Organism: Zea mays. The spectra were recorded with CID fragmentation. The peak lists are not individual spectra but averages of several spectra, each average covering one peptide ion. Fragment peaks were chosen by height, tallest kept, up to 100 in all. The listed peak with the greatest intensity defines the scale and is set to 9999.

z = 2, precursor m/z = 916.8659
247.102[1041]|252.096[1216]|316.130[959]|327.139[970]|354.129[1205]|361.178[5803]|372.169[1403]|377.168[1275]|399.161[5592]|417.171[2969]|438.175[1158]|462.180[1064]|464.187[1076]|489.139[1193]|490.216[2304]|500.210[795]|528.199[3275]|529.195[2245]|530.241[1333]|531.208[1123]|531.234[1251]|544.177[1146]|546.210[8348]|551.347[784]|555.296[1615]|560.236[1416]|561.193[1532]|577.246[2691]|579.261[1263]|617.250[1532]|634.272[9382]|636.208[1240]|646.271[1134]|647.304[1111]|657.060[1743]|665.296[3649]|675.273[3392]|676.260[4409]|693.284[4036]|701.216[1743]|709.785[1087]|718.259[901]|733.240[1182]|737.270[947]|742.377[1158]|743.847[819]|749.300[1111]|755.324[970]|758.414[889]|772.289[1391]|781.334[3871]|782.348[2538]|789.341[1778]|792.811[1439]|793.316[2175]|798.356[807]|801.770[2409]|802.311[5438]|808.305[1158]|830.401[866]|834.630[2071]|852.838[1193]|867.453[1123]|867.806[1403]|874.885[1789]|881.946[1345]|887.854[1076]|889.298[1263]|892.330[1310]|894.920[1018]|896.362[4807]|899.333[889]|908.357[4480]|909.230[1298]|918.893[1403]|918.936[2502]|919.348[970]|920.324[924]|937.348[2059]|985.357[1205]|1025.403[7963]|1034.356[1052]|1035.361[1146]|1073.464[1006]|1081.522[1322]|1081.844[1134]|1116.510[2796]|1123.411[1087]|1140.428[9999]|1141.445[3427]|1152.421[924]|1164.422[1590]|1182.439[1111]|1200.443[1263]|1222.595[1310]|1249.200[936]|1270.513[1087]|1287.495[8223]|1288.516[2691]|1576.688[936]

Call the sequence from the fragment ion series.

The precursor has m/z 916.8659 and charge 2+, which gives a neutral mass of 1831.717 Da.

The y series goes from the C-terminus, and its starting value is water plus a proton (19.018):
y? 361.178: +342.160 = an open gap
y? 490.216: +129.038 = E
y? 577.246: +87.030 = S
y? 634.272: +57.026 = G
y? 781.334: +147.062 = F
y? 896.362: +115.028 = D
y? 1025.403: +129.041 = E
y? 1140.428: +115.025 = D
y? 1287.495: +147.067 = F
Difference between MH+ and the last y ion: 545.23 = an open gap

We read the b series from the N-terminus, starting from a proton (1.007):
b? 417.171: +416.164 = an open gap
b? 546.210: +129.039 = E
b? 693.284: +147.074 = F
b? 808.305: +115.021 = D
b? 937.348: +129.043 = E

Sequence with mass gaps: <416.164>EFDEDFGSE<342.160>.

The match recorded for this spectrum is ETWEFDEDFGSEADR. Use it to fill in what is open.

416.164: ETW, 416.170 by calculation
342.160: ADR, 342.165 by calculation
Peptide mass: 1831.717 Da (calculated).

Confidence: secure, 99%
Fragment annotation:
1140.43 y10
634.27 y6
546.21 b4
1287.50 y11
1025.40 y9
361.18 y3
399.16 b3-H2O
896.36 y8
693.28 b5
781.33 y7
1141.45 y10 isotope
675.27 b5-H2O
528.20 b4-H2O
417.17 b3
577.25 y5
1288.52 y11 isotope
782.35 y7 isotope
490.22 y4
529.20 b4-H2O isotope
793.32 y13-H2O++ isotope
937.35 b7
617.25 y6-NH3
792.81 y13-H2O++
808.31 b6
1035.36 b8-H2O isotope
1123.41 y10-NH3
1034.36 b8-H2O
316.13 int. WE